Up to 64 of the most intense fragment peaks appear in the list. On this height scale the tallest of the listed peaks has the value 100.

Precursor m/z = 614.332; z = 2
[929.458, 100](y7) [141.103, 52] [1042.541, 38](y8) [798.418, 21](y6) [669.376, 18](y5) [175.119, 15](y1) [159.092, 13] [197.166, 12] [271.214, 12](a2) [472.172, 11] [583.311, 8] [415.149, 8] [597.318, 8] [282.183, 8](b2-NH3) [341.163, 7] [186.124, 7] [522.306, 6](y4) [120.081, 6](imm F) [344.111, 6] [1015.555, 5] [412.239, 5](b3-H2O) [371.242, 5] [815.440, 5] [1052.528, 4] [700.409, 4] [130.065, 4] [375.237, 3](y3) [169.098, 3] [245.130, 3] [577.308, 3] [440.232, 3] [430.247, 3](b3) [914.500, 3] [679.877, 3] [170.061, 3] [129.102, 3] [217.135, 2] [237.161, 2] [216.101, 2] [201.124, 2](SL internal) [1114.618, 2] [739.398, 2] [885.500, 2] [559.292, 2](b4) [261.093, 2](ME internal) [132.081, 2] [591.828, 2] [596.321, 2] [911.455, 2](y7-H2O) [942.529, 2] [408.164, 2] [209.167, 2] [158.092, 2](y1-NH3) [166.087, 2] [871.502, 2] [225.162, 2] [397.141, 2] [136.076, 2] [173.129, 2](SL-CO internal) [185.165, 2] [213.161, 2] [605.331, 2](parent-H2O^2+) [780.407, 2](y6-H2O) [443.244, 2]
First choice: K(+57.02)IMEFFSLR (prob. 0.80); (+57.02)-KIMEFFSLR (prob. 0.10)
From protein: 11-beta-hydroxysteroid dehydrogenase 1 (Hsd11b1, P50172) | Residues: 274-282

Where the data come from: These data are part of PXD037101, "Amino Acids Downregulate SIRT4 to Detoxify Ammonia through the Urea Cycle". The sample derives from Mus musculus. The sample: material: liver; extract: carbamyl-lysine peptide immunoenrichment. The protease used was trypsin. Instrument: Orbitrap Fusion Lumos, HCD.